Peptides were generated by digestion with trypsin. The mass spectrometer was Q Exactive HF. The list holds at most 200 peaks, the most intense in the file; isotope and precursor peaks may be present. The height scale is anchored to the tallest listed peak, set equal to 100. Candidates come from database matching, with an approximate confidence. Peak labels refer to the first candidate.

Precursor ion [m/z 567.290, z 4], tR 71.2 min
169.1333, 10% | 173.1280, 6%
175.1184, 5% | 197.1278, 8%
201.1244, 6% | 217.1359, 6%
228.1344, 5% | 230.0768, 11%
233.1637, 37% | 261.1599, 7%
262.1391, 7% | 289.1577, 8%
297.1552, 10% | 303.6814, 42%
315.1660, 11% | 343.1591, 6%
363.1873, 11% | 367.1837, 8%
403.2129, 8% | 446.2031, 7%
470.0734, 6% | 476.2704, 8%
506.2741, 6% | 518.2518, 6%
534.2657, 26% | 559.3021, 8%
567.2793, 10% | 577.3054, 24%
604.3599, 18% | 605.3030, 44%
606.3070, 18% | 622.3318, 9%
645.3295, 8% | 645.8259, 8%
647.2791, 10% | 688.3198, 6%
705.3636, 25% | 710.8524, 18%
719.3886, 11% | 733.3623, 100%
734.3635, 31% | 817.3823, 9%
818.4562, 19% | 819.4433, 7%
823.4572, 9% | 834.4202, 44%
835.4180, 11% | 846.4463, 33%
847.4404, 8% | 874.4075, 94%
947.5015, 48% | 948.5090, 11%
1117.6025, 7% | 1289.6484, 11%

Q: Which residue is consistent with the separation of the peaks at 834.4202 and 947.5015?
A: The gap comes to 113.0813. The residue that fits is leucine or isoleucine (L/I), residue mass 113.0841.

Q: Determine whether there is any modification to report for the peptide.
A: No, none to report.

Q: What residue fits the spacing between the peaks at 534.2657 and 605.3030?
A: A gap of 71.0373 fits alanine (A), residue mass 71.0371.

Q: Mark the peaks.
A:
262.1391 y2 +DK
363.1873 y3 +T
476.2704 y4 +I
604.3599 y5 +K
719.3886 y6 +D
834.4202 y7 +D
947.5015 y8 +I
1117.6025 y10 +GL
559.3021 y10^2
1289.6484 y12 +GD
645.3295 y12^2
710.8524 y13^2 +M
534.2657 b4
605.3030 b5 +A
733.3623 b6 +Q
367.1837 b6^2
846.4463 b7 +I
817.3823 y7-17
506.2741 a4
577.3054 a5
705.3636 a6
230.0768 GDG internal
343.1591 GDGL internal
606.3070 b5+i
645.8259 y12^2+i
734.3635 b6+i
835.4180 y7+i
948.5090 y8+i

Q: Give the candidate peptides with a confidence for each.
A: VRDYAQIMGDGLIDDKITDK, 99%

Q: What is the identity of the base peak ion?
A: m/z 733.3623 is labelled b6, which refers to the first 6 residues (VRDYAQ), charge 1+.